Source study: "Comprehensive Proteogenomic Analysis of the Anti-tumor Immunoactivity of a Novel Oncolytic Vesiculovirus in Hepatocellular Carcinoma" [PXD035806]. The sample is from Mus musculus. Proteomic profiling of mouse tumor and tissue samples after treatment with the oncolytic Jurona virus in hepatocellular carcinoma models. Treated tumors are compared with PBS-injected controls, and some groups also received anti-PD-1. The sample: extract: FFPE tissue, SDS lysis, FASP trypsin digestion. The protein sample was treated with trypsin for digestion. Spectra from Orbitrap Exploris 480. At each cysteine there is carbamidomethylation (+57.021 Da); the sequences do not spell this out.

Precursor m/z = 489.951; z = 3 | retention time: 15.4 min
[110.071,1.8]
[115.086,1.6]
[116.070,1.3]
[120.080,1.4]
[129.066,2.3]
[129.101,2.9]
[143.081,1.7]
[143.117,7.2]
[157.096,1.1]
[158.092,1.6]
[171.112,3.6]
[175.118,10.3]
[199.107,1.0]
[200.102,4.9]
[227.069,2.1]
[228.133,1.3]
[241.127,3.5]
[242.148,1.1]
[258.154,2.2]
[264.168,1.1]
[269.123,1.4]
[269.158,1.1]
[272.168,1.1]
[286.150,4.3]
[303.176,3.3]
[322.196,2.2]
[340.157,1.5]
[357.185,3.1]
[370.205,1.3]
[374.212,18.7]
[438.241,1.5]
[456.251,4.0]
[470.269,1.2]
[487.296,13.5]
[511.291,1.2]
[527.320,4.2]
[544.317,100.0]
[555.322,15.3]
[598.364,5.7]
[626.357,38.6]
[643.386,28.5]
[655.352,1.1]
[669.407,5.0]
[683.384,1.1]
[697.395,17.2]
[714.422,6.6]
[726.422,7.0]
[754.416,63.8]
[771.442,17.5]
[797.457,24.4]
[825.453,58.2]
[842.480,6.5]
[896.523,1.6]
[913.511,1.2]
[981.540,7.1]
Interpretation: TRPTVAAGAVGLAQR
Reliability: 99%
Close rivals: none in contention
PTMs: none | Elemental formula: C62H110N22O19 | Monoisotopic mass: 1466.8318 Da | Matched intensity: 95% | Cleavages seen: 12 of 14 | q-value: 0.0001 | Protein's organism: Mus musculus | Precursor neutral mass: 1466.831 Da | Order not fixed by the main ion series: T1-R2, P3-T4
Interpreted peaks:
[110.071,1.8] ?
[115.086,1.6] internal AA-CO
[116.070,1.3] ?
[120.080,1.4] ?
[129.066,2.3] internal AG
[129.101,2.9] internal VG-CO
[143.081,1.7] internal AA
[143.117,7.2] internal VA-CO
[157.096,1.1] internal VG
[158.092,1.6] y1-NH3
[171.112,3.6] internal VA
[175.118,10.3] y1
[199.107,1.0] internal PT
[200.102,4.9] internal AQ
[227.069,2.1] ?
[228.133,1.3] internal GAV
[241.127,3.5] b2-NH3
[242.148,1.1] internal VAA
[258.154,2.2] b2
[264.168,1.1] ?
[269.123,1.4] ?
[269.158,1.1] b5-H2O^2+
[272.168,1.1] ?
[286.150,4.3] y2-NH3
[303.176,3.3] y2
[322.196,2.2] y6^2+
[340.157,1.5] ?
[357.185,3.1] y3-NH3
[370.205,1.3] internal GLAQ
[374.212,18.7] y3
[438.241,1.5] b4-H2O
[456.251,4.0] b4
[470.269,1.2] y4-NH3
[487.296,13.5] y4
[511.291,1.2] ?
[527.320,4.2] ?
[544.317,100.0] y5
[555.322,15.3] b5
[598.364,5.7] a6
[626.357,38.6] b6
[643.386,28.5] y6
[655.352,1.1] ?
[669.407,5.0] ?
[683.384,1.1] ?
[697.395,17.2] b7
[714.422,6.6] y7
[726.422,7.0] a8
[754.416,63.8] b8
[771.442,17.5] y8
[797.457,24.4] a9
[825.453,58.2] b9
[842.480,6.5] y9
[896.523,1.6] ?
[913.511,1.2] y10
[981.540,7.1] b11